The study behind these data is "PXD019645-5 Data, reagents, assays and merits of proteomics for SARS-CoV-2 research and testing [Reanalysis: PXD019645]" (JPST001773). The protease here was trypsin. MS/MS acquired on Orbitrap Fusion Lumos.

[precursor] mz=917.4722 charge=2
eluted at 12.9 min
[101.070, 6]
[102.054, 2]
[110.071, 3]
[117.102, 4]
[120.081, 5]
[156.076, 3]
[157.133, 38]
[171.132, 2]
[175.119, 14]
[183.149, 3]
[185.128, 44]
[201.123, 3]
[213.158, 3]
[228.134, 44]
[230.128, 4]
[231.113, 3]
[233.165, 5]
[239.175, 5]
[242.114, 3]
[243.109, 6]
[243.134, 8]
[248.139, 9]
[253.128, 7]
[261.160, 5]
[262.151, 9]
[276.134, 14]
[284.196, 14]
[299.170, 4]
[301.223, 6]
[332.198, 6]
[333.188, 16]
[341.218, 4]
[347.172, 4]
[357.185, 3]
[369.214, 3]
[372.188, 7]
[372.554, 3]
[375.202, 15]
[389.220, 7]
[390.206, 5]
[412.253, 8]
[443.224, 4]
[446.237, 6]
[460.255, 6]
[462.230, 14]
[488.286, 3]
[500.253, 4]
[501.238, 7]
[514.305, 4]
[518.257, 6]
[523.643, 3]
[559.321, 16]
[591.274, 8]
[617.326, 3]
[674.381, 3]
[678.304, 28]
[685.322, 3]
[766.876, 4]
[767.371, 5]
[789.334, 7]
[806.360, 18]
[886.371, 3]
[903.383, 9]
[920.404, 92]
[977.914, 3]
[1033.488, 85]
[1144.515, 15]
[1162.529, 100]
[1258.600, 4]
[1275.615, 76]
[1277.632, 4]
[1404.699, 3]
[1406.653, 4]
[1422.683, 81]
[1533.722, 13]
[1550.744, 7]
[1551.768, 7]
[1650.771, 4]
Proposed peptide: AIVQFLEINQSEEASR, secure
Modified residues: none
Precursor mass error: +1.6 ppm
Intensity explained: 85%
Bonds covered: 14 of 15
Precursor neutral mass: 1832.930 Da
Stretches of unproven order: A1-I2
Peaks accounted for:
Q immonium 101.070
E immonium 102.054
F immonium 120.081
a2 157.133
y1 175.119
b2 185.128
internal-IV 213.158
internal-VQ 228.134
internal-FL-CO 233.165
internal-NQ 243.109
internal-LE 243.134
internal-QF-CO 248.139
internal-FL 261.160
y2 262.151
internal-QF 276.134
b3 284.196
y3 333.188
internal-IVQ 341.218
internal-VQF 375.202
internal-QFL 389.220
b4 412.253
internal-INQS 443.224
y4 462.230
internal-IVQF 488.286
internal-QFLE 518.257
b5 559.321
y5 591.274
y6 678.304
y13-H2O^2 766.876
y13-H2O^2 isotope 767.371
y7-NH3 789.334
y7 806.360
y8-NH3 903.383
y8 920.404
y9 1033.488
y10-H2O 1144.515
y10 1162.529
y11 1275.615
y12 1422.683
y13-NH3 1533.722
y13 1550.744